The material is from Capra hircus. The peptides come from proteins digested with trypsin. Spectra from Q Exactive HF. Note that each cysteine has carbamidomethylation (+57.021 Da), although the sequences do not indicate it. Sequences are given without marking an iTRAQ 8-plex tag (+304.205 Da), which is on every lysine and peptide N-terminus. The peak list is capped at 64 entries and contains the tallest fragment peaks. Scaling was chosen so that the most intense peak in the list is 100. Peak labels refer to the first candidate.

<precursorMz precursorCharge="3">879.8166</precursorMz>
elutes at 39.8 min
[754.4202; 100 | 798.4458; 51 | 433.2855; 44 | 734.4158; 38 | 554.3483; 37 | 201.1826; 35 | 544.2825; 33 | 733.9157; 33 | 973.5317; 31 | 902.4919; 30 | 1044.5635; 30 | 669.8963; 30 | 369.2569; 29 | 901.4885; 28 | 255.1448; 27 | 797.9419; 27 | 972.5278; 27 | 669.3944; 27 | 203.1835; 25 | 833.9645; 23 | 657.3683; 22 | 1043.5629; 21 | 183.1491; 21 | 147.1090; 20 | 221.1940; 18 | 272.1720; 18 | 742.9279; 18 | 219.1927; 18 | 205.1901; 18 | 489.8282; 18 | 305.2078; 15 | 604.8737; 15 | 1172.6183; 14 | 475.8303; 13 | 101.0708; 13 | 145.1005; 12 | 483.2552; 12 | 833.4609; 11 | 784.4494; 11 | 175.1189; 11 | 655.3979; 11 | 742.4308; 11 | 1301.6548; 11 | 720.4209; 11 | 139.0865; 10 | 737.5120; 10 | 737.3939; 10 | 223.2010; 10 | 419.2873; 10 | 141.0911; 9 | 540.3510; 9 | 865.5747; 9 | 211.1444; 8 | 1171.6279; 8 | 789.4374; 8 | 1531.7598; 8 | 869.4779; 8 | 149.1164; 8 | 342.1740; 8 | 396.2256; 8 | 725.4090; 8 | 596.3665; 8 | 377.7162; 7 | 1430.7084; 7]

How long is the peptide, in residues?
Number of residues: 19.

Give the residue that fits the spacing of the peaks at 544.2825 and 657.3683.
The gap comes to 113.0858. The residue that fits is leucine or isoleucine (L/I), residue mass 113.0841.

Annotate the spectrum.
y(1)+	175.1189
y(2)+	272.1720
y(6)+	544.2825
y(7)+	657.3683
y(8)+	754.4202
y(8)++	377.7162
y(9)+	901.4885
y(10)+	972.5278
y(11)+	1043.5629
y(12)+	1171.6279
b(1)+	737.5120
b(1)++	369.2569
b(2)+	865.5747
b(2)++	433.2855
b(3)++	489.8282
b(4)++	554.3483
b(5)++	604.8737
b(6)++	669.3944
b(7)++	733.9157
b(8)++	797.9419
b(9)++	833.4609
y(2)-NH3+	255.1448
y(3)-NH3+	342.1740
y(8)-NH3+	737.3939
b(5)-NH3++	596.3665
b(7)-NH3++	725.4090
b(8)-NH3++	789.4374
int(PL-CO)	183.1491
int(PL)	211.1444
int(PLGGA)	396.2256
int(PLGGAS)	483.2552
immonium Q	101.0708
b(6)++ isotope	669.8963
b(7)++ isotope	734.4158
b(8)++ isotope	798.4458
b(9)++ isotope	833.9645
y(9)+ isotope	902.4919
y(10)+ isotope	973.5317

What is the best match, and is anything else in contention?
KQLETEEQAAFPLGGASPR
How sure: 99%

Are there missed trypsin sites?
1, C-terminal to K1.